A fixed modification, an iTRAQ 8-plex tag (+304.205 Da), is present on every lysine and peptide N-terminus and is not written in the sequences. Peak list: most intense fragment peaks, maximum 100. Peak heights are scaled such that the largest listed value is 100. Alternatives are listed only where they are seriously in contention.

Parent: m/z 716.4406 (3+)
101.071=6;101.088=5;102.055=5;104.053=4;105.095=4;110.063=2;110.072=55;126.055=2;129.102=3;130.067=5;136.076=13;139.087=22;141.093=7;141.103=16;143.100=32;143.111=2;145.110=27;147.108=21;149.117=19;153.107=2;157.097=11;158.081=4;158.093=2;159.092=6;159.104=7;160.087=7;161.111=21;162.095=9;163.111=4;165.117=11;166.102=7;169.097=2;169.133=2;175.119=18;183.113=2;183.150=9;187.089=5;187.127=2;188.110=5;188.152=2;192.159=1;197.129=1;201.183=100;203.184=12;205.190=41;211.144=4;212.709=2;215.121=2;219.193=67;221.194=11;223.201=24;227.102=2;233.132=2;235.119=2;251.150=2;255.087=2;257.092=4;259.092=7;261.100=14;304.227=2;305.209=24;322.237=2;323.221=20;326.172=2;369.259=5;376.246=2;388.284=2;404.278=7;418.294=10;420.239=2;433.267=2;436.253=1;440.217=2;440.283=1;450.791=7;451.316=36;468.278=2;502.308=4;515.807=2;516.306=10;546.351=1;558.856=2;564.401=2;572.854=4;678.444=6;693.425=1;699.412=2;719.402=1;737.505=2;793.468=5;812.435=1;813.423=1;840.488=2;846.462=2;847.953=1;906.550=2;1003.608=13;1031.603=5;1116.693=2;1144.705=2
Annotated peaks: [(451.316, "y_1 +K"), (564.401, "y_2 +L"), (678.444, "y_3 +N"), (793.468, "y_4 +D"), (906.550, "y_5 +L"), (1003.608, "y_6 +P"), (502.308, "y_6^2"), (1116.693, "y_7 +L"), (558.856, "y_7^2"), (737.505, "b_1 +K"), (369.259, "b_1^2"), (450.791, "b_2^2 +Y"), (1031.603, "b_3 +M"), (516.306, "b_3^2"), (1144.705, "b_4 +L"), (572.854, "b_4^2"), (840.488, "b_9-NH3^2"), (104.053, "immonium M"), (136.076, "immonium Y"), (305.209, "intact tag")]
ID: KYMLPLDNLK
ID confidence: fairly confident, 90%
Close rivals: none in contention
Monoisotopic mass: 2146.2952 Da
Precursor mass error: +2.2 ppm
Backbone bonds with an ion: 9 of 9
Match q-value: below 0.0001
Neutral mass: 2146.300 Da
Order taken from the database: none

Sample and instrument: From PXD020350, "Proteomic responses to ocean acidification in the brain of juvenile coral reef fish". In terms of species, the sample is from Acanthochromis polyacanthus. The sample: material: whole brain; time: juvenile, 5 weeks old; extract: protein, tryptic peptides, SCX fractionated; mixed channels: control and elevated CO2 (short-term, long-term, inter-generational) for sensitive and tolerant parental phenotypes. The enzyme used for digestion was trypsin. Instrument | Q Exactive HF.